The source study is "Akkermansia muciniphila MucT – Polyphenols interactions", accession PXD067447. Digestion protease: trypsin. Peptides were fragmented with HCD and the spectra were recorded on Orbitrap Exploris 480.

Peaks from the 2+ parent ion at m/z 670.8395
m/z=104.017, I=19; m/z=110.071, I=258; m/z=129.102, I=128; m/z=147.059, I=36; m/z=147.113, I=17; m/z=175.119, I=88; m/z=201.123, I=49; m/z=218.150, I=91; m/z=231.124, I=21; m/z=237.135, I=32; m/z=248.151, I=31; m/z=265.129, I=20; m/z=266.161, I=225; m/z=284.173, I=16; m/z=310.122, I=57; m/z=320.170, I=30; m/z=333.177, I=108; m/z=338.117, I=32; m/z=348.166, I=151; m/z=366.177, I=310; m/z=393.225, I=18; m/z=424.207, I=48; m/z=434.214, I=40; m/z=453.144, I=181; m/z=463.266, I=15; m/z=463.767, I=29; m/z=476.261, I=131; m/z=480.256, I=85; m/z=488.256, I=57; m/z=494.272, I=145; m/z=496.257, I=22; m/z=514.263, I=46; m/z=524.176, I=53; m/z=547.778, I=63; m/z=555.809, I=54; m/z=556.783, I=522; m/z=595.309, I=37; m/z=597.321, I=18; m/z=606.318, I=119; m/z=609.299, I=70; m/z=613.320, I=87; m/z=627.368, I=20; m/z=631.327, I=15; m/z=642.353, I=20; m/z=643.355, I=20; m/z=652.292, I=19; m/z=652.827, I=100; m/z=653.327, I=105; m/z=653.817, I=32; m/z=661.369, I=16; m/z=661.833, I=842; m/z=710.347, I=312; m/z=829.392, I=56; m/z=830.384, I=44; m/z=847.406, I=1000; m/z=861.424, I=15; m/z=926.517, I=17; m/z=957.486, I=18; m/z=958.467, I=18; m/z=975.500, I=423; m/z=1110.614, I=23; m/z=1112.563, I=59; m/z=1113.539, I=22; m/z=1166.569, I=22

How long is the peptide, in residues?
A total of 11 residues.

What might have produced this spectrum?
EVHKHTESFAR
Confidence: secure, 99%

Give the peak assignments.
175.119 [y1], 393.225 [y3], 480.256 [y4], 609.299 [y5], 710.347 [y6], 847.406 [y7], 424.207 [y7++], 975.500 [y8], 488.256 [y8++], 1112.563 [y9], 556.783 [y9++], 606.318 [y10++], 366.177 [b3], 494.272 [b4], 631.327 [b5], 861.424 [b7], 1166.569 [b10], 829.392 [y7-H2O], 830.384 [y7-NH3], 957.486 [y8-H2O], 958.467 [y8-NH3], 547.778 [y9-H2O++], 348.166 [b3-H2O], 476.261 [b4-H2O], 613.320 [b5-H2O], 201.123 [a2], 661.833 [p-H2O++], 237.135 [int(VH)], 266.161 [int(HK)], 110.071 [imm(H)]